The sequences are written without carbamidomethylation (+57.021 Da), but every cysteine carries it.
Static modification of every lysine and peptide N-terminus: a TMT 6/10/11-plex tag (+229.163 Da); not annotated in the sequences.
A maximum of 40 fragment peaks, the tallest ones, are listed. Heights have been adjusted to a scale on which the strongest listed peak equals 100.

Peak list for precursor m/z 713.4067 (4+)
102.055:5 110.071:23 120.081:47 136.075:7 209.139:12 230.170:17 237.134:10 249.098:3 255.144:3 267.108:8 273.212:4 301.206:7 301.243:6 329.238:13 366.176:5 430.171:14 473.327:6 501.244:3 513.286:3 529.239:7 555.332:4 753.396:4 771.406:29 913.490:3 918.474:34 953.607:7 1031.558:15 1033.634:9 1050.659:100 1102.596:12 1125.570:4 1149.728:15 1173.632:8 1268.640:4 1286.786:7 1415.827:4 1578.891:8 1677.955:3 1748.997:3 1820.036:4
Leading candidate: VPESEFIAAVYEHVPPLNRPK
Probability correct: 99%
Elemental formula: C127[13C]8H210N30[15N]2O35
Calculated mass: 2849.5845 Da
Precursor mass error: +4.6 ppm
Bonds covered: 14 of 20
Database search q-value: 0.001
From protein: CN hydrolase domain-containing protein (NEMVEDRAFT_v1g122468, A7SL86)
Residues: 23-43
Specificity: one end was not made by the enzyme
Residues whose order the peaks leave open: P2-E3, S4-E5, P16-R19, P20-K21
Ion assignments:
473.33 y_2
953.61 y_6
1050.66 y_7
1149.73 y_8
1286.79 y_9
1415.83 y_10
1578.89 y_11
1677.96 y_12
1749.00 y_13
1820.04 y_14
329.24 b_1
555.33 b_3
771.41 b_5
918.47 b_6
1031.56 b_7
1102.60 b_8
1173.63 b_9
1033.63 y_7-NH3
753.40 b_5-H2O
301.24 a_1
209.14 internal HV-CO
237.13 internal HV
249.10 internal EH-H2O
267.11 internal EH
366.18 internal EHV
430.17 internal YEH
529.24 internal VYEH
102.06 imm. E
110.07 imm. H
120.08 imm. F
136.08 imm. Y
230.17 tag ion

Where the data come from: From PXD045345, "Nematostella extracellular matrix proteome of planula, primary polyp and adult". Taxon: Nematostella vectensis. Experimental condition: material: decellularized mesoglea (extracellular matrix). Proteolysis: trypsin. Tandem mass spectra were obtained on Q Exactive.